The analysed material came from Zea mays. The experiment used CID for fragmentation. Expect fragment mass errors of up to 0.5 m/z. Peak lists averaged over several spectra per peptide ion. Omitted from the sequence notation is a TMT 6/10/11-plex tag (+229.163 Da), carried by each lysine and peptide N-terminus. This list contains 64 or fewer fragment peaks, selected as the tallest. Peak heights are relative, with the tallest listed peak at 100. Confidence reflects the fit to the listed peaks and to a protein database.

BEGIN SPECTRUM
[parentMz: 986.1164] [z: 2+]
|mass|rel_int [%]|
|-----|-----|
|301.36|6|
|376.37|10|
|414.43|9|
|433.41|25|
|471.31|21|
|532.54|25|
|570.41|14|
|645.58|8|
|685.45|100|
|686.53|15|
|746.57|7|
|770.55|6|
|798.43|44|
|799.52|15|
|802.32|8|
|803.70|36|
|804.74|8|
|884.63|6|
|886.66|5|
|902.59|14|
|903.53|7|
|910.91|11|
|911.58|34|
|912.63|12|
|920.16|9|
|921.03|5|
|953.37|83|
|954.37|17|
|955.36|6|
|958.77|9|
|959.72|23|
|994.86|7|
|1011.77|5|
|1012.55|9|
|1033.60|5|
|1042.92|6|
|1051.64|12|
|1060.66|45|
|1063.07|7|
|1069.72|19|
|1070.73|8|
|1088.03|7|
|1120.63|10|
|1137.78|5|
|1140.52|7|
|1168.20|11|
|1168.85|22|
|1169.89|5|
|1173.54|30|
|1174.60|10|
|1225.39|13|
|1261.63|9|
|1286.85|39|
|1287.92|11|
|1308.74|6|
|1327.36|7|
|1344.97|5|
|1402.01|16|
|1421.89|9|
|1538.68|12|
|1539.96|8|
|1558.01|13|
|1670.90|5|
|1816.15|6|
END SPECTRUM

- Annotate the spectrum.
  b(1) = 301.36 | y(1) = 376.37 | b(2) = 414.43 | y(2) = 433.41 | b(3) = 471.31 | y(3) = 532.54 | b(4) = 570.41 | y(4) = 645.58 | b(5) = 685.45 | b(5) M+1 = 686.53 | y(5) = 746.57 | a(6) = 770.55 | b(6) = 798.43 | b(6) M+1 = 799.52 | y(6) = 803.70 | y(6) M+1 = 804.74 | y(7)-H2O = 884.63 | y(7) = 902.59 | y(7) M+1 = 903.53 | b(7) = 911.58 | b(7) M+1 = 912.63 | y(8) = 959.72 | b(8) = 1012.55 | b(9)-H2O = 1051.64 | y(9) = 1060.66 | b(9) = 1069.72 | b(9) M+1 = 1070.73 | b(10) = 1168.85 | b(10) M+1 = 1169.89 | y(10) = 1173.54 | y(10) M+1 = 1174.60 | y(11) = 1286.85 | y(11) M+1 = 1287.92 | b(12)-H2O = 1308.74 | y(12) = 1402.01 | b(13)-H2O = 1421.89 | y(14)-H2O = 1539.96 | y(14) = 1558.01 | y(15) = 1670.90

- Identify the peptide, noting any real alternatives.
  ALGVDILTGVGTIVGK
Confidence in the match: almost certain, 99%

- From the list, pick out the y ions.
  y1, y2, y3, y4, y5, y6, y7, y8, y9, y10, y11, y12, y14 and y15.

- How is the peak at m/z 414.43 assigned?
  You are looking at b(2) at m/z 414.43, which corresponds to the first 2 residues (AL), charge 1+.